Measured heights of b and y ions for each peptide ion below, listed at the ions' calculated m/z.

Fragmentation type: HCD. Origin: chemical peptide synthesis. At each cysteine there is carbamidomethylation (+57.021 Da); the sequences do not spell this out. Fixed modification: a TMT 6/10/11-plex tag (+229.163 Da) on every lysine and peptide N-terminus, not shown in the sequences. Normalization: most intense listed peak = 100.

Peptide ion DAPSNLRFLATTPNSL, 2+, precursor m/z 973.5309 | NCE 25
219.13	2	y2
333.18	3	y3
345.20	100	b1
416.23	63	b2
430.23	100	y4
513.29	2	b3
531.28	25	y5
565.81	2	b8(2+)
600.32	2	b4
622.35	10	b9(2+)
632.33	5	y6
657.87	10	b10(2+)
703.36	5	y7
708.40	22	b11(2+)
714.36	5	b5
758.92	61	b12(2+)
801.44	2	y15(2+)
807.45	5	b13(2+)
816.45	3	y8
827.45	6	b6
864.47	36	b14(2+)
907.98	70	b15(2+)
983.55	6	b7
1119.62	5	y10
1130.62	2	b8
1232.70	4	y11
1243.70	10	b9
1314.74	8	b10
1415.78	8	b11
1433.77	2	y13
1516.83	28	b12
1530.83	26	y14
1601.86	30	y15

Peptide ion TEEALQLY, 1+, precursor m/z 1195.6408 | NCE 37
182.08	2	y1
331.22	15	b1
460.26	35	b2
589.30	100	b3
660.34	92	b4
773.42	37	b5
901.48	26	b6
1014.57	2	b7

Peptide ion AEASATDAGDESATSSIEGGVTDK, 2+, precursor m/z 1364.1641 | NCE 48
301.21	61	b1
376.28	66	y1
430.25	100	b2
491.30	12	y2
501.29	49	b3
588.32	52	b4
592.35	13	y3
659.36	18	b5
691.42	3	y4
748.44	3	y5
760.40	8	b6
805.46	8	y6
875.43	34	b7
934.50	4	y7
946.47	4	b8
1003.49	2	b9
1118.52	7	b10
1247.56	2	b11

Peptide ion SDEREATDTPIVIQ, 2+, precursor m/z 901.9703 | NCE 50
147.08	84	y1
260.16	11	y2
317.20	21	b1
432.23	100	b2
509.75	7	b7(2+)
561.27	30	b3
567.27	58	b8(2+)
617.79	2	b9(2+)
666.32	2	b10(2+)
717.37	4	b4
846.42	3	b5
917.45	1	b6
1018.50	2	b7
1133.53	14	b8

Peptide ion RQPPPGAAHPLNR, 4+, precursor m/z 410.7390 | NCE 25
175.12	3	y1
193.64	1	b1(2+)
250.15	52	y4(2+)
257.67	6	b2(2+)
289.16	6	y2
318.68	6	y5(2+)
354.72	2	b4(2+)
376.21	1	y11(3+)
381.22	13	b9(3+)
386.27	2	b1
402.25	13	y3
403.25	3	b5(2+)
431.76	6	b6(2+)
466.76	7	y9(2+)
467.28	30	b7(2+)
499.30	75	y4
502.80	100	b8(2+)
515.28	6	y10(2+)
563.81	3	y11(2+)
571.33	22	b9(2+)
636.36	2	y5
932.51	2	y9
933.55	2	b7
1004.58	9	b8

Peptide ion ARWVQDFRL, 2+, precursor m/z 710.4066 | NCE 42
132.10	2	y1
288.20	5	y2
301.21	19	b1
435.27	100	y3
435.76	6	b5(2+)
457.31	13	b2
493.27	36	b6(2+)
550.30	2	y4
566.81	2	b7(2+)
643.39	3	b3
644.86	3	b8(2+)
742.46	3	b4
777.43	3	y6
870.51	7	b5
963.50	5	y7
985.54	62	b6

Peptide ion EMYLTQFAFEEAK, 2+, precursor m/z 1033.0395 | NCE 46
359.21	100	b1
376.28	24	y1
447.31	18	y2
462.26	24	y6(2+)
490.25	74	b2
576.36	7	y3
653.32	51	b3
705.40	5	y4
766.40	22	b4
852.47	3	y5
867.45	10	b5
923.50	2	y6
995.51	7	b6
1070.57	2	y7
1142.58	2	b7

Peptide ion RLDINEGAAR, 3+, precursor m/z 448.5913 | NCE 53
175.12	89	y1
193.64	58	b1(2+)
246.16	19	y2
250.18	4	b2(2+)
307.69	100	b3(2+)
317.19	14	y3
364.24	3	b4(2+)
374.21	34	y4
386.27	14	b1
421.26	21	b5(2+)
485.78	5	b6(2+)
499.36	6	b2
503.26	7	y5
514.29	6	b7(2+)
614.38	11	b3
617.30	6	y6
727.47	3	b4
730.38	3	y7
841.51	3	b5
845.41	2	y8

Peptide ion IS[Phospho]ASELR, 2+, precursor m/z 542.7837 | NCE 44
175.12	100	y1
288.20	50	y2
343.25	24	b1
417.25	4	y3
504.28	6	y4
575.31	9	y5